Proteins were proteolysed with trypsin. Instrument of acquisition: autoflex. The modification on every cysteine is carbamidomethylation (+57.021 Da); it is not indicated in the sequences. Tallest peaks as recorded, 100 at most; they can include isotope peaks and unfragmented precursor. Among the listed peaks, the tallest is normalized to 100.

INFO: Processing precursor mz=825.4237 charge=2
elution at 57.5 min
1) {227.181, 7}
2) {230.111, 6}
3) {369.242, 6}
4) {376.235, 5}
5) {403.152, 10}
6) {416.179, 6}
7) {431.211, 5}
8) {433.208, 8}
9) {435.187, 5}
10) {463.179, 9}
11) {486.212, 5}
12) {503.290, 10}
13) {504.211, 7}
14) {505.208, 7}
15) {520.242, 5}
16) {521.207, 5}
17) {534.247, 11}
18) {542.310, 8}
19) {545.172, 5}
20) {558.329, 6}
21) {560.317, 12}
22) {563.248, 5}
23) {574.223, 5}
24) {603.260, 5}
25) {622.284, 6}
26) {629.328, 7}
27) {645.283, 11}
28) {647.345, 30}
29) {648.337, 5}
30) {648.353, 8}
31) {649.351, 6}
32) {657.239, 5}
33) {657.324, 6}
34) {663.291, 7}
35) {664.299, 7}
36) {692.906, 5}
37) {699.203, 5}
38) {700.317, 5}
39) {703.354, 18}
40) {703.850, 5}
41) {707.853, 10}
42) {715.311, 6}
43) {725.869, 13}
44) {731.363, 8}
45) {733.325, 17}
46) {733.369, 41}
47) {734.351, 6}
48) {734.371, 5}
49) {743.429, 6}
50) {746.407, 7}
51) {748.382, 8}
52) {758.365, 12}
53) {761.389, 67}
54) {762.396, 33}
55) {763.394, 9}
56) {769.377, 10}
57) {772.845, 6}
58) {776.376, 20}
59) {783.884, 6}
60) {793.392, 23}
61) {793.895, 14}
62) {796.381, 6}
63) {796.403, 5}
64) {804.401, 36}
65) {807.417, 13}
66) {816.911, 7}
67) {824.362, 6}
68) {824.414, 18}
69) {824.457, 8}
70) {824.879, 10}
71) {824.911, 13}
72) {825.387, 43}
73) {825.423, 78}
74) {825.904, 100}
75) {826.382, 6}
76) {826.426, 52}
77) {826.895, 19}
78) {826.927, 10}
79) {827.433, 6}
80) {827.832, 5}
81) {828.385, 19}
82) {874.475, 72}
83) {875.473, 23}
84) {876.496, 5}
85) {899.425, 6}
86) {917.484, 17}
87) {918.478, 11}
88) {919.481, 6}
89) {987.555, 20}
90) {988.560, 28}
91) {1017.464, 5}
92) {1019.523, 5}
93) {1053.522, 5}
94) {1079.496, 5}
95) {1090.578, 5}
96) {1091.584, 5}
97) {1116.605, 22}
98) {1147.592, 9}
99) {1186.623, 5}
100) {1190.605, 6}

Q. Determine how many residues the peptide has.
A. Its length is 15 residues.

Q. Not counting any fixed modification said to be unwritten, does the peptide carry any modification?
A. No reportable modification.

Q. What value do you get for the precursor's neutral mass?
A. 1648.833 Da, i.e. (m/z − 1.00728) × 2.

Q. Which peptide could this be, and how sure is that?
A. {"ISEGFELLNSGQSIR": "99%"}

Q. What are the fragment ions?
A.
ion	m/z
int(EGFE)	463.179
y4	503.290
b5	534.247
y5-H2O	542.310
y5	560.317
y6-H2O	629.328
b6-H2O	645.283
y6	647.345
y6 isotope	648.353
y6 2nd isotope	649.351
b6	663.291
a7	748.382
b7-H2O	758.365
y7	761.389
y7 isotope	762.396
y7 2nd isotope	763.394
b7	776.376
precursor-NH3^2+	816.911
precursor^2+	825.423
y8	874.475
y8 isotope	875.473
y9	987.555
y10	1116.605

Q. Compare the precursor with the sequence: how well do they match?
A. Theoretical m/z = 825.4283, thus error = -5.6 ppm.